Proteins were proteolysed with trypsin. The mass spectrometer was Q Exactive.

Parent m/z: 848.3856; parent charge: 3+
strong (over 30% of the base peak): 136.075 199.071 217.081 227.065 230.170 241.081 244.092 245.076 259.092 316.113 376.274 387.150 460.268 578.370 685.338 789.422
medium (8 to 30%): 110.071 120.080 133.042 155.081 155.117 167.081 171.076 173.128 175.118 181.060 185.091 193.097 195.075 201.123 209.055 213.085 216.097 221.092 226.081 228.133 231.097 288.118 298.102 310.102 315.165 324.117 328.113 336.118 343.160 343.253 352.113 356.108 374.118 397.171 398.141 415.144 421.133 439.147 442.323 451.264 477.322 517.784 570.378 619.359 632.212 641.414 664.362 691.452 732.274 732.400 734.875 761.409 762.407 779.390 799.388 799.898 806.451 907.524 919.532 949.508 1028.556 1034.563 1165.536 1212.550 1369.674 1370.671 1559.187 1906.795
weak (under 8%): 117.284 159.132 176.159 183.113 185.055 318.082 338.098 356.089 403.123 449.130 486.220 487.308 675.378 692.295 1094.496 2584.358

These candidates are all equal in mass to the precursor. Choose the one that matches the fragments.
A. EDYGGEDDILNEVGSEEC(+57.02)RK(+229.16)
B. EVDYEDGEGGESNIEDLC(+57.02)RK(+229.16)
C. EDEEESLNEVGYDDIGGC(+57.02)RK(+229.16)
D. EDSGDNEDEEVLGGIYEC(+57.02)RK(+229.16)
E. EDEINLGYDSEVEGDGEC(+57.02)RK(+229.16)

Select C (EDEEESLNEVGYDDIGGC(+57.02)RK(+229.16)). Matched b and y fragment ions: 2 for A, 1 for B, 13 for C, 2 for D and 3 for E.

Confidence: 99%
Fragment ions: tag ion = 230.170, y1 = 376.274, b2-H2O = 227.065, b2 = 245.076, a2 = 217.081, immonium Y = 136.075, y10^2 = 685.338, y5-NH3 = 789.422, y6^2 = 460.268, b3-H2O = 356.108, y7^2 = 517.784, immonium C(cam) = 133.042, y10+i = 1370.671, y6 = 919.532, y10 = 1369.674, b3 = 374.118, y5 = 806.451, IGG internal = 228.133, y11^2 = 734.875, y4-NH3 = 732.400, y7 = 1034.563, SLN internal = 315.165, GYD internal = 336.118, NEV internal = 343.160, y12^2 = 799.388, b5 = 632.212, y3-NH3 = 675.378